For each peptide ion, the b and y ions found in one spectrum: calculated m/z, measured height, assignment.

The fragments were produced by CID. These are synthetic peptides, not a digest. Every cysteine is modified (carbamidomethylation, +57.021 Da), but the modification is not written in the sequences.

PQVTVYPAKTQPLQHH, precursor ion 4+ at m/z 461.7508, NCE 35
226.12;1 "b(2)"
316.17;2 "y(5)^2"
325.19;3 "b(3)"
380.20;1 "y(6)^2"
386.21;27 "y(10)^3"
421.19;3 "y(3)"
426.23;2 "b(4)"
440.57;9 "y(11)^3"
507.27;9 "y(13)^3"
525.30;23 "b(5)"
530.29;4 "y(9)^2"
534.28;2 "y(4)"
540.29;5 "y(14)^3"
543.30;2 "b(10)^2"
563.64;3 "b(15)^3"
578.81;100 "y(10)^2"
582.98;6 "y(15)^3"
607.33;8 "b(11)^2"
631.33;2 "y(5)"
660.35;7 "y(11)^2"
688.37;4 "b(6)"

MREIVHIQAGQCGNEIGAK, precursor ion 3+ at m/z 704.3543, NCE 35
218.15;2 "y(2)"
275.17;17 "y(3)"
288.15;3 "b(2)"
383.71;98 "b(6)^2"
388.26;19 "y(4)"
417.19;5 "b(3)"
424.70;3 "y(8)^2"
440.25;57 "b(7)^2"
488.73;1 "y(9)^2"
504.28;91 "b(8)^2"
517.30;12 "y(5)"
530.28;14 "b(4)"
539.79;42 "b(9)^2"
552.76;6 "y(11)^2"
568.31;28 "b(10)^2"
616.79;10 "y(12)^2"
629.34;72 "b(5)"
631.34;11 "y(6)"
632.33;32 "b(11)^2"
673.33;38 "y(13)^2"
688.36;31 "y(7)"
712.35;4 "b(12)^2"
740.86;9 "b(13)^2"
741.86;30 "y(14)^2"
766.40;100 "b(6)"
791.39;3 "y(15)^2"
797.88;19 "b(14)^2"
847.94;2 "y(16)^2"
848.39;55 "y(8)"
862.40;77 "b(15)^2"
879.49;51 "b(7)"
912.46;7 "y(17)^2"
918.95;40 "b(16)^2"
947.46;21 "b(17)^2"
976.45;11 "y(9)"
982.98;34 "b(18)^2"
1007.55;10 "b(8)"
1033.47;73 "y(10)"
1078.58;6 "b(9)"
1104.51;85 "y(11)"
1135.60;4 "b(10)"
1232.57;24 "y(12)"
1263.66;2 "b(11)"
1345.65;6 "y(13)"

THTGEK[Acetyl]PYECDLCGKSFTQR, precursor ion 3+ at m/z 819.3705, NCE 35
239.11;6 "b(2)"
276.15;2 "y(4)^2"
303.18;1 "y(2)"
340.16;4 "b(3)"
383.71;3 "y(6)^2"
397.18;2 "b(4)"
404.23;2 "y(3)"
412.22;2 "y(7)^2"
492.24;2 "y(8)^2"
526.23;4 "b(5)"
543.25;4 "b(9)^2"
548.78;14 "y(9)^2"
551.29;4 "y(4)"
606.30;2 "y(10)^2"
623.26;1 "b(10)^2"
638.33;11 "y(5)"
680.78;3 "b(11)^2"
686.31;11 "y(11)^2"
696.33;12 "b(6)"
737.32;4 "b(12)^2"
750.83;2 "y(12)^2"
766.42;6 "y(6)"
793.38;12 "b(7)"
823.44;3 "y(7)"
832.36;2 "y(13)^2"
845.85;1 "b(14)^2"
880.89;37 "y(14)^2"
953.41;2 "b(16)^2"
956.45;3 "b(8)"
965.94;23 "y(15)^2"
983.47;7 "y(8)"
1026.94;11 "b(17)^2"
1030.46;7 "y(16)^2"
1058.97;90 "y(17)^2"
1077.47;18 "b(18)^2"
1085.49;2 "b(9)"
1096.56;4 "y(9)"
1109.50;100 "y(18)^2"
1141.50;2 "b(19)^2"
1211.58;3 "y(10)"
1360.55;3 "b(11)"
1371.61;2 "y(11)"
1500.66;1 "y(12)"
1760.77;2 "y(14)"

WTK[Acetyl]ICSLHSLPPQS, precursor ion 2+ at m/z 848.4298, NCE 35
331.16;6 "y(3)"
428.21;62 "y(4)"
439.74;2 "y(8)^2"
458.24;3 "b(3)"
541.30;1 "y(5)"
571.32;4 "b(4)"
619.81;1 "y(11)^2"
683.35;7 "b(11)^2"
704.87;1 "y(12)^2"
731.35;6 "b(5)"
755.39;5 "y(13)^2"
765.39;5 "y(7)"
795.91;13 "b(13)^2"
818.39;1 "b(6)"
931.47;1 "b(7)"
965.51;2 "y(9)"
1068.53;1 "b(8)"
1125.54;5 "y(10)"
1155.56;2 "b(9)"
1238.62;3 "y(11)"
1268.65;100 "b(10)"
1365.70;6 "b(11)"